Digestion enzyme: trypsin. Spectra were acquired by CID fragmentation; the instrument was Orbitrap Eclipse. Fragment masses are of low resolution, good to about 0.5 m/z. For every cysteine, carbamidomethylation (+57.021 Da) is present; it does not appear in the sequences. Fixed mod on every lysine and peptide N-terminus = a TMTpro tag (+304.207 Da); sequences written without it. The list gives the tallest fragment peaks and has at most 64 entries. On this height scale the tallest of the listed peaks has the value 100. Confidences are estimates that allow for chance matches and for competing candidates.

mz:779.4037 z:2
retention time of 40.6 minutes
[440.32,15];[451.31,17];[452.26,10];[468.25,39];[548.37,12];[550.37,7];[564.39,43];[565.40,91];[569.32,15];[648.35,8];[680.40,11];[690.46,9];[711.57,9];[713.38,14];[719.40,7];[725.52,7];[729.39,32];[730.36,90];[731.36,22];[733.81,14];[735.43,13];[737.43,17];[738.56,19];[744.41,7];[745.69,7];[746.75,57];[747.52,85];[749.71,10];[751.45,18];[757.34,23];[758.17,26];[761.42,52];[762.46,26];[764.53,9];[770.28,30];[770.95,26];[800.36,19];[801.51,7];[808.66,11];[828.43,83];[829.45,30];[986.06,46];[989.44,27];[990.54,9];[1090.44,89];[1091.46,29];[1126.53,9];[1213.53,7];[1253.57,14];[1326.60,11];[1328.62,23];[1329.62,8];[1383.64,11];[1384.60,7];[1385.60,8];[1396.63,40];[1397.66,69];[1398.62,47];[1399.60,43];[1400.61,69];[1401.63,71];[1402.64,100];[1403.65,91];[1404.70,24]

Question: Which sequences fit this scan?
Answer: YTCVPSNSLGR - 99%

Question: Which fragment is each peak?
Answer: 730.36 is y7, 829.45 is y8, 989.44 is y9, 1090.44 is y10, 468.25 is b1, 569.32 is b2, 729.39 is b3, 828.43 is b4, 1126.53 is b7, 1213.53 is b8, 1326.60 is b9, 1383.64 is b10, 713.38 is y7-NH3, 440.32 is a1, 800.36 is a4, 770.28 is precursor-H2O(2+), 731.36 is y7 M+1, 990.54 is y9 M+1, 1091.46 is y10 M+1, 1384.60 is b10 M+1

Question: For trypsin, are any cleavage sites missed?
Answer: Missed cleavages: none.